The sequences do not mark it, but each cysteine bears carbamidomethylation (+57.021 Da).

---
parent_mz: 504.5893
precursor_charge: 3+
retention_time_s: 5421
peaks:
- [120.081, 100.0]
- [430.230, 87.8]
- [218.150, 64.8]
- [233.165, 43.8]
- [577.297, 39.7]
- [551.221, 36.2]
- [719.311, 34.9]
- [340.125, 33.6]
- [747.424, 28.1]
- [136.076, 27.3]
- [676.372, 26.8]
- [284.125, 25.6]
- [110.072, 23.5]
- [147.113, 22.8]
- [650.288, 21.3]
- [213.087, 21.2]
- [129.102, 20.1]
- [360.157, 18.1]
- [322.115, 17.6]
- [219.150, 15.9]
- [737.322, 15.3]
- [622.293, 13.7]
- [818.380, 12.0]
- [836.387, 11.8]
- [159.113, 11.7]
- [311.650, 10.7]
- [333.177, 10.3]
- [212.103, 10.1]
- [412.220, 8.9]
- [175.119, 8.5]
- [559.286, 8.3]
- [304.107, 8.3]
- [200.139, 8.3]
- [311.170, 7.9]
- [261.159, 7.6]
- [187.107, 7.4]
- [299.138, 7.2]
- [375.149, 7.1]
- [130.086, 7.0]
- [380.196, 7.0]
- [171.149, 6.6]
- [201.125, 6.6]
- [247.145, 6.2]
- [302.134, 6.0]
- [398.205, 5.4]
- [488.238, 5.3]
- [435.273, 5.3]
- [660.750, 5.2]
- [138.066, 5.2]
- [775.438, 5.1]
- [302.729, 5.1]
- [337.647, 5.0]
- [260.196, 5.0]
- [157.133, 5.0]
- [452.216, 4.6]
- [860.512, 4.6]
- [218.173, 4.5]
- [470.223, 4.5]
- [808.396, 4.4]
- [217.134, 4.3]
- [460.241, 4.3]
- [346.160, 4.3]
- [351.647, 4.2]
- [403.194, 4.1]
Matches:
  DSHPNVSVVFPDAK [0.99]
Modified residues: none; Calculated monoisotopic mass: 1510.7416 Da; Precursor error: +2.9 ppm; Matched intensity: 76%; Bond coverage: 10 of 13; Taxon: Caenorhabditis elegans; Residues whose order the peaks leave open: D1-H3, P4-N5
Annotation: Imm-F (120.081), y4 (430.230), y2 (218.150), y5 (577.297), b5 (551.221), b7-H2O (719.311), b3 (340.125), y6 (676.372), internal PDA (284.125), Imm-H (110.072), y1 (147.113), b6 (650.288), internal PD (213.087), y1-H2O (129.102), b7-H2O^2 (360.157), b3-H2O (322.115), internal VF-CO (219.150), b7 (737.322), a6 (622.293), b8-H2O (818.380), b8 (836.387), internal VS-CO (159.113), y3 (333.177), internal PN (212.103), y4-H2O (412.220), y5-H2O (559.286), y2-H2O (200.139), internal PNV (311.170), internal VS (187.107), y1-NH3 (130.086), y2-NH3 (201.125), internal VF (247.145), internal PNVS (398.205), y7 (775.438), a8 (808.396)

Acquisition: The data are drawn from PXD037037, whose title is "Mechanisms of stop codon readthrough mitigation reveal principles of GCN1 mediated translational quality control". Species listed for the study: Caenorhabditis elegans and Homo sapiens. For digestion, trypsin was used. Acquisition details: instrument Q Exactive HF, fragmentation HCD.